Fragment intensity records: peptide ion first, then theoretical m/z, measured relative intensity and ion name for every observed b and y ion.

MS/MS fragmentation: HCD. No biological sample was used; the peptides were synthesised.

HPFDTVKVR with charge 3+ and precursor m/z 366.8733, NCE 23
175.12 = 46 = y1 / 201.64 = 38 = y3 2+
235.12 = 54 = b2 / 251.18 = 24 = y4 2+
274.19 = 75 = y2 / 301.70 = 188 = y5 2+
402.28 = 242 = y3 / 432.75 = 62 = y7 2+
481.28 = 999 = y8 2+ / 497.21 = 78 = b4
501.35 = 51 = y4 / 598.26 = 84 = b5
717.43 = 71 = y6 / 864.49 = 48 = y7

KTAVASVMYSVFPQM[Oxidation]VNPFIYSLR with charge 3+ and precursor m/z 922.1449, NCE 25
175.12 = 40 = y1 / 375.24 = 91 = y3
400.26 = 39 = b4 / 448.26 = 30 = y7 2+
505.28 = 38 = y8 2+ / 538.30 = 129 = y4
657.39 = 72 = b7 / 740.88 = 999 = y12 2+
788.43 = 43 = b8 / 814.42 = 268 = y13 2+
828.91 = 51 = b15 2+ / 878.44 = 38 = b16 2+
895.50 = 312 = y7 / 951.50 = 67 = b9
1009.55 = 215 = y8 / 1038.53 = 77 = b10
1108.61 = 117 = y9 / 1137.60 = 159 = b11
1255.65 = 69 = y10 / 1284.67 = 411 = b12
1383.71 = 47 = y11 / 1480.76 = 192 = y12

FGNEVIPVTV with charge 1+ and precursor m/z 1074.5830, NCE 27
205.10 = 4 = b2 / 219.13 = 98 = y2
318.20 = 8 = y3 / 319.14 = 73 = b3
415.26 = 999 = y4 / 448.18 = 196 = b4
528.34 = 277 = y5 / 547.25 = 587 = b5
627.41 = 8 = y6 / 660.34 = 808 = b6
757.39 = 36 = b7 / 856.46 = 149 = b8
957.50 = 72 = b9

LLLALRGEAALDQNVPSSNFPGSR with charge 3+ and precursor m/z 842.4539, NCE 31
175.12 = 25 = y1 / 227.18 = 103 = b2
262.15 = 5 = y2 / 319.17 = 10 = y3
340.26 = 27 = b3 / 411.30 = 23 = b4
416.23 = 165 = y4 / 426.20 = 5 = y8 2+
469.30 = 15 = b9 2+ / 474.73 = 144 = y9 2+
504.81 = 27 = b10 2+ / 524.26 = 12 = y10 2+
524.38 = 6 = b5 / 561.36 = 9 = b11 2+
563.29 = 44 = y5 / 618.87 = 25 = b12 2+
677.34 = 28 = y6 / 680.48 = 29 = b6
682.90 = 30 = b13 2+ / 737.50 = 5 = b7
739.92 = 39 = b14 2+ / 764.37 = 62 = y7
789.45 = 59 = b15 2+ / 851.40 = 88 = y8
866.55 = 57 = b8 / 937.58 = 67 = b9
948.45 = 999 = y9 / 1001.49 = 4 = y19 2+
1008.62 = 155 = b10 / 1047.52 = 43 = y10
1058.03 = 4 = y20 2+ / 1121.70 = 119 = b11
1150.09 = 10 = y22 2+ / 1161.56 = 33 = y11
1236.73 = 122 = b12 / 1289.62 = 7 = y12
1364.79 = 28 = b13 / 1404.65 = 9 = y13
1478.83 = 41 = b14 / 1577.90 = 46 = b15

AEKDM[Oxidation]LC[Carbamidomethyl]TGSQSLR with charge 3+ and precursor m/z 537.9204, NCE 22
175.12 = 61 = y1 / 201.09 = 224 = b2
252.15 = 27 = y4 2+ / 288.20 = 22 = y2
295.67 = 73 = y5 2+ / 324.18 = 68 = y6 2+
352.67 = 164 = b6 2+ / 374.70 = 246 = y7 2+
375.24 = 187 = y3 / 432.68 = 399 = b7 2+
454.72 = 256 = y8 2+ / 483.21 = 146 = b8 2+
503.29 = 266 = y4 / 511.26 = 70 = y9 2+
511.72 = 85 = b9 2+ / 555.23 = 65 = b10 2+
590.33 = 419 = y5 / 591.24 = 188 = b5
619.26 = 17 = b11 2+ / 647.35 = 947 = y6
704.33 = 423 = b6 / 706.34 = 679 = y12 2+
748.39 = 999 = y7 / 770.86 = 171 = y13 2+
864.36 = 173 = b7 / 908.43 = 198 = y8
965.41 = 30 = b8 / 1022.43 = 21 = b9

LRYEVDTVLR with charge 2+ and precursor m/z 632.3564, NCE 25
175.12 = 383 = y1 / 270.19 = 134 = b2
288.20 = 27 = y2 / 387.27 = 14 = y3
416.23 = 17 = y7 2+ / 433.26 = 9 = b3
439.22 = 21 = b7 2+ / 488.32 = 999 = y4
488.76 = 22 = b8 2+ / 497.76 = 18 = y8 2+
562.30 = 137 = b4 / 575.81 = 45 = y9 2+
603.35 = 60 = y5 / 661.37 = 25 = b5
702.41 = 139 = y6 / 776.39 = 797 = b6
831.46 = 40 = y7 / 877.44 = 49 = b7
976.51 = 136 = b8 / 994.52 = 259 = y8
1089.59 = 193 = b9

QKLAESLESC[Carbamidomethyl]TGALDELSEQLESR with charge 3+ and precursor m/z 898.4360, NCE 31
175.12 = 109 = y1 / 257.16 = 35 = b2
262.15 = 310 = y2 / 370.24 = 59 = b3
391.19 = 216 = y3 / 450.25 = 37 = b8 2+
493.76 = 21 = b9 2+ / 504.28 = 217 = y4
570.32 = 36 = b5 / 624.30 = 36 = b11 2+
632.34 = 262 = y5 / 652.81 = 62 = b12 2+
657.36 = 41 = b6 / 659.83 = 32 = y11 2+
688.33 = 63 = b13 2+ / 761.38 = 277 = y6
770.44 = 75 = b7 / 802.39 = 71 = b15 2+
848.41 = 999 = y7 / 866.91 = 84 = b16 2+
899.48 = 559 = b8 / 961.49 = 415 = y8
986.52 = 51 = b9 / 1090.54 = 332 = y9
1205.56 = 646 = y10 / 1247.59 = 54 = b11
1318.65 = 272 = y11 / 1375.65 = 97 = b13
1389.69 = 66 = y12 / 1446.71 = 138 = y13

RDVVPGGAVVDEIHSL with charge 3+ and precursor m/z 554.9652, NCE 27
110.07 = 38 = imm. H / 132.10 = 18 = y1
219.13 = 17 = y2 / 235.64 = 2 = b4 2+
272.14 = 3 = b2 / 284.17 = 9 = b5 2+
312.68 = 35 = b6 2+ / 341.19 = 122 = b7 2+
356.19 = 222 = y3 / 371.20 = 23 = b3
376.71 = 181 = b8 2+ / 406.71 = 98 = y7 2+
426.24 = 86 = b9 2+ / 456.25 = 45 = y8 2+
469.28 = 86 = y4 / 470.27 = 301 = b4
475.77 = 22 = b10 2+ / 533.29 = 4 = b11 2+
597.31 = 79 = y12 2+ / 597.81 = 44 = b12 2+
598.32 = 99 = y5 / 624.35 = 44 = b6
654.35 = 3 = b13 2+ / 681.37 = 300 = b7
713.35 = 477 = y6 / 722.88 = 11 = b14 2+
752.40 = 999 = b8 / 766.40 = 9 = b15 2+
812.41 = 527 = y7 / 851.47 = 303 = b9
911.48 = 67 = y8 / 950.54 = 6 = b10
982.52 = 6 = y9 / 1039.54 = 5 = y10
1065.57 = 3 = b11 / 1096.56 = 14 = y11
1193.62 = 3 = y12 / 1194.61 = 6 = b12
1307.70 = 3 = b13